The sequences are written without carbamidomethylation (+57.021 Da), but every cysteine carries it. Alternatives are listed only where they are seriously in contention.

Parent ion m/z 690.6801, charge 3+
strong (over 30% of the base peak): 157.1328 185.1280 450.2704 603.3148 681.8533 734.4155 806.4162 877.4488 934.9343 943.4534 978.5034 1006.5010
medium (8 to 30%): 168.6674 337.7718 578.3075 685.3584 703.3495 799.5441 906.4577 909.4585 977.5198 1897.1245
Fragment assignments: 450.27 y4, 734.42 y7, 977.52 y9, 943.45 y18++, 185.13 b2, 578.31 b6, 806.42 b8, 877.45 b9, 1006.50 b10, 934.93 y18-NH3++, 157.13 a2, 978.50 a10
Peptide call: AINAAHVEAESNENGIGFVK [90%]
Formula: C89H140N26O31 | Backbone bonds with an ion: 8 of 19 | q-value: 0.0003 | Source protein: ATP-dependent 6-phosphofructokinase 7 (PFK7, Q9C5J7) | Location: 242-261 | Protein's organism: Arabidopsis thaliana | Neutral mass: 2069.018 Da | Residues whose order the peaks leave open: A1-I2, N3-H6, V7-E8, N12-E13, N14-I16, G17-K20

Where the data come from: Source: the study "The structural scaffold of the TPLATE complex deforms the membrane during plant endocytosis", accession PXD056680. In terms of species, the sample is from Arabidopsis thaliana. The study determines the structure and flexibility of the plant TPLATE endocytic complex by integrative structural approaches including crosslinking mass spectrometry. The peptides result from digestion with trypsin.